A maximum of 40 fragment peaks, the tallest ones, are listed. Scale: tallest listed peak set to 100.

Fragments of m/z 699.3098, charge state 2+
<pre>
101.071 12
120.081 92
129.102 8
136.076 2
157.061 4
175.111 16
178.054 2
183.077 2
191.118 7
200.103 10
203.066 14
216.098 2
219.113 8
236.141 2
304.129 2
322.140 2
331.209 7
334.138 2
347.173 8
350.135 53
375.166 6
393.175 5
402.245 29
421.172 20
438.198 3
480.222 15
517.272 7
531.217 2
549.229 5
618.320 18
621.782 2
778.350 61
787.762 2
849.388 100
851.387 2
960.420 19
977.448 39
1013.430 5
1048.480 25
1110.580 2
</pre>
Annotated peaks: 331.209 -> y3, 402.245 -> y4, 517.272 -> y5, 618.320 -> y6, 778.350 -> y7, 849.388 -> y8, 977.448 -> y9, 1048.480 -> y10, 203.066 -> b2, 350.135 -> b3, 421.172 -> b4, 549.229 -> b5, 960.420 -> y9-NH3, 480.222 -> y9-H2O^2+, 531.217 -> b5-H2O, 322.140 -> a3, 393.175 -> a4, 191.118 -> int. FA-CO, 200.103 -> int. AQ, 219.113 -> int. FA, 334.138 -> int. DFA, 347.173 -> int. FAQ, 101.071 -> Q immonium, 120.081 -> F immonium
Interpretation: SDFAQAC(cam)TDAGVR - 99%
Mods: carbamidomethylation on C7
Error: +0.7 ppm
Share of listed intensity explained: 90%
Cleavages seen: 9 of 12
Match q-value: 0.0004
Observed mass: 1396.605 Da
Order not shown by the fragments: S1-D2, G11-R13

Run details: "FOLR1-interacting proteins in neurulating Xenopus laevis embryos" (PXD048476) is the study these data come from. Taxon: Xenopus laevis. The enzyme used for digestion was trypsin. The mass spectrometer used for acquisition was Q Exactive.